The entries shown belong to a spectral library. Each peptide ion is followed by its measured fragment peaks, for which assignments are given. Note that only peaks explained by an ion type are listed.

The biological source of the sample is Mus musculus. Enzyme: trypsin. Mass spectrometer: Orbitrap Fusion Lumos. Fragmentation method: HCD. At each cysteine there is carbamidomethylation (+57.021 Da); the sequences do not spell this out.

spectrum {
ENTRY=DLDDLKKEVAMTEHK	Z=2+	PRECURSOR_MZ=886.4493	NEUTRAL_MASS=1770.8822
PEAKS
mz=147.113; i=0.130; label=y1 / mz=201.123; i=0.953; label=a2 / mz=229.118; i=0.682; label=b2
mz=231.062; i=0.082; label=internal-DD / mz=242.187; i=0.114; label=internal-LK / mz=249.099; i=0.100; label=internal-EH-18
mz=257.198; i=0.151; label=internal-KK / mz=266.162; i=0.462; label=y2-18 / mz=267.109; i=0.159; label=internal-EH
mz=284.172; i=0.800; label=y2 / mz=344.146; i=0.480; label=b3 / mz=368.157; i=0.091; label=internal-TEH
mz=395.206; i=0.149; label=y3-18 / mz=413.215; i=0.094; label=y3 / mz=441.162; i=0.095; label=b4-18
mz=459.174; i=1.000; label=b4 / mz=514.262; i=0.253; label=y4 / mz=544.263; i=0.176; label=a5
mz=572.258; i=0.205; label=b5 / mz=600.826; i=0.128; label=y10(2+) / mz=645.304; i=0.239; label=y5
mz=657.369; i=0.119; label=y11(2+) / mz=698.332; i=0.110; label=y6-18 / mz=714.881; i=0.165; label=y12(2+)
mz=716.341; i=0.349; label=y6 / mz=772.388; i=0.093; label=y13(2+) / mz=797.402; i=0.071; label=y7-18
mz=810.436; i=0.094; label=b7-18 / mz=813.396; i=0.163; label=b14(2+) / mz=815.409; i=0.319; label=y7
mz=828.445; i=0.139; label=b7 / mz=828.932; i=0.145; label=y14(2+) / mz=829.434; i=0.175; label=y14(2+) 13C
mz=877.440; i=0.218; label=p-18(2+) / mz=877.943; i=0.270; label=p-17(2+) / mz=926.441; i=0.345; label=y8-18
mz=939.478; i=0.118; label=b8-18 / mz=944.451; i=0.632; label=y8 / mz=957.487; i=0.212; label=b8
mz=1054.533; i=0.294; label=y9-18 / mz=1056.555; i=0.187; label=b9 / mz=1072.544; i=0.844; label=y9
mz=1127.581; i=0.166; label=b10 / mz=1182.629; i=0.070; label=y10-18 / mz=1200.637; i=0.391; label=y10
mz=1258.632; i=0.098; label=b11 / mz=1313.714; i=0.097; label=y11 / mz=1359.670; i=0.067; label=b12
mz=1470.702; i=0.092; label=b13-18 / mz=1488.720; i=0.204; label=b13
}
Reliability: 99%